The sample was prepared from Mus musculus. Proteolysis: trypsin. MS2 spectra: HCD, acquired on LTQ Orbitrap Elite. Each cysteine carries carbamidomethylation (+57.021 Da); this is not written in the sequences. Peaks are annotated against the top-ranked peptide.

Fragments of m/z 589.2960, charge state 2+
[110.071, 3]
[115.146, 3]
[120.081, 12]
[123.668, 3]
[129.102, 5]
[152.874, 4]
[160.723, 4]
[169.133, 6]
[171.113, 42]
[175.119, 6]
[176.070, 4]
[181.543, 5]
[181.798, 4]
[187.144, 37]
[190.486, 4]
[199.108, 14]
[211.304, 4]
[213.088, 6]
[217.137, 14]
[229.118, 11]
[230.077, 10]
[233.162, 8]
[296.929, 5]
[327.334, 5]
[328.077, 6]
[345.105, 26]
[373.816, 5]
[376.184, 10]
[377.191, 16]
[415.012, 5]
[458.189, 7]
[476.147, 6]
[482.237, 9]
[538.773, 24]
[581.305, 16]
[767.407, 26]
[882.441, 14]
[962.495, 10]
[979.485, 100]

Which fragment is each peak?
171.113 [a2], 175.119 [y1], 199.108 [b2], 213.088 [int PD], 377.191 [y3-H2O], 482.237 [y4], 538.773 [y10++], 581.305 [y5], 767.407 [y7], 882.441 [y8], 979.485 [y9]

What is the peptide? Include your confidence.
TPPDSVVSGYR
Chance of being right: 0.99

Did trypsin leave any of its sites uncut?
Zero missed sites.

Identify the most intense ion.
At m/z 979.485 the ion is y9, which denotes the last 9 residues (PDSVVSGYR), charge 1+.

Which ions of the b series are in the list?
b2.

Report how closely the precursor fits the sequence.
Theoretical m/z 589.2960; mass error 0.0 ppm.